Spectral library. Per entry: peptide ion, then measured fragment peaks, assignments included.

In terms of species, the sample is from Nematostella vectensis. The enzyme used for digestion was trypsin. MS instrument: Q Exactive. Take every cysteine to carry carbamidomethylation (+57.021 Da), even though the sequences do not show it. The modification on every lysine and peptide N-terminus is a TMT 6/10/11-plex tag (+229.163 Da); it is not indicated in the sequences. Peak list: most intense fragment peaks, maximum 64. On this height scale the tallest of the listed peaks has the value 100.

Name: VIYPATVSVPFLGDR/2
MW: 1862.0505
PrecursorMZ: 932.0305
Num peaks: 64
112.087 4 imm. R-NH3
116.070 2
136.075 3 imm. Y
158.091 3 y1-NH3
169.097 3 internal-PA
175.118 47 y1
176.159 10
188.159 6
217.132 4 internal-PF-CO
229.165 3
230.169 80 intact tag
245.127 9 internal-PF
252.133 4 internal-PAT-H2O
270.143 6 internal-PAT
301.242 49 a1
328.234 4
328.253 5
329.237 100 b1
347.165 4 y3
358.210 4 internal-PFL
369.211 4 internal-PATV
376.274 3
414.326 13 a2
420.222 3
438.232 4
441.343 3
442.320 89 b2
443.222 3 y4-NH3
460.249 3 y4
521.808 3
530.258 4 internal-PFLGD
537.301 4
547.284 2
577.388 17 a3
605.383 54 b3
644.336 5
687.343 11 y6-NH3
701.395 3
704.369 20 y6
773.471 8 b5
803.437 5 y7
856.511 3 b6-H2O
874.519 7 b6
890.468 10 y8
923.021 4 parent-H2O 2+
955.574 2 b7-H2O
973.586 5 b7
989.536 8 y9
1042.609 7 b8-H2O
1060.619 10 b8
1090.583 8 y10
1141.674 7 b9-H2O
1159.686 5 b9
1161.619 10 y11
1214.647 3
1240.663 4 y12-H2O
1258.672 99 y12
1403.716 3 y13-H2O
1421.735 47 y13
1534.819 44 y14
1633.883 9
1687.900 4
1704.922 15
1705.921 44
P(correct): 99%

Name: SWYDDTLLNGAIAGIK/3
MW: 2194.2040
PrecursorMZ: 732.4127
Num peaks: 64
110.071 10
120.081 4
136.075 5 imm. Y
144.076 3 internal-NG-CO
157.133 7 internal-AI-CO
172.071 18 internal-NG
176.159 6
185.128 5 internal-AI
198.087 3
199.180 2
215.113 3
219.146 2
226.082 3
228.134 9 internal-LN
230.170 31 intact tag
242.149 5 internal-GAI
243.108 13 internal-NGA
248.180 4
268.128 2
285.155 14 internal-LNG
311.171 9
314.098 4
317.201 5 b1
339.166 3
356.192 5 internal-LNGA
375.272 3
376.275 77 y1
447.312 5
489.359 23 y2
503.281 8 b2
545.377 5
546.380 99 y3
562.338 2
570.380 4
616.414 4
617.417 100 y4
638.349 5 a3
666.343 12 b3
697.339 2
730.501 29 y5
781.370 22 b4
801.538 5 y6
858.559 9 y7
896.396 37 b5
951.441 4
953.417 7
969.450 7 a6
972.601 7 y8
979.434 47 b6-H2O
996.442 3
997.444 70 b6
1064.524 11
1066.503 3
1082.533 8 a7
1092.518 28 b7-H2O
1109.527 3
1110.529 63 b7
1223.612 19 b8
1337.655 4 b9
1376.667 6 b10-H2O
1394.676 70 b10
1420.691 3
1448.686 4 b11-NH3
1465.708 4 b11
P(correct): 99%

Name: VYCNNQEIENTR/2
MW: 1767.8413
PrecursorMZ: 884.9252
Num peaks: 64
112.087 7 imm. R-NH3
136.075 5 imm. Y
138.054 8
140.046 36
158.092 8 y1-NH3
164.046 5
168.065 10
171.075 4
175.118 39 y1
176.159 16
182.057 4
186.075 5
188.159 10
204.086 7
216.097 6 internal-NT
230.169 100 intact tag
259.139 8 y2-NH3
266.077 6
276.165 8 y2
289.093 5
301.242 47 a1
307.104 14
325.114 10
329.237 55 b1
373.181 8 y3-NH3
390.207 24 y3
464.306 6 a2
492.300 27 b2
504.740 10
519.249 8 y4
560.746 4
569.262 7
624.334 6 a3
632.333 18 y5
652.329 11 b3
761.376 5 y6
766.371 13 b4
771.058 7
776.732 6
777.066 5
839.417 4
875.918 9 parent-H2O 2+
880.414 19 b5
889.432 7 y7
980.475 4 a6
1003.475 9 y8
1008.471 12 b6
1100.487 4 y9-NH3
1109.518 5 a7
1117.518 11 y9
1120.486 5 b7-NH3
1137.514 31 b7
1250.599 8 b8
1277.547 21 y10
1306.595 13
1379.638 9 b9
1423.578 5 y11-NH3
1440.609 53 y11
1493.682 5 b10
1539.677 15
1593.688 10
1610.713 41
1724.809 4
1751.812 34
P(correct): 99%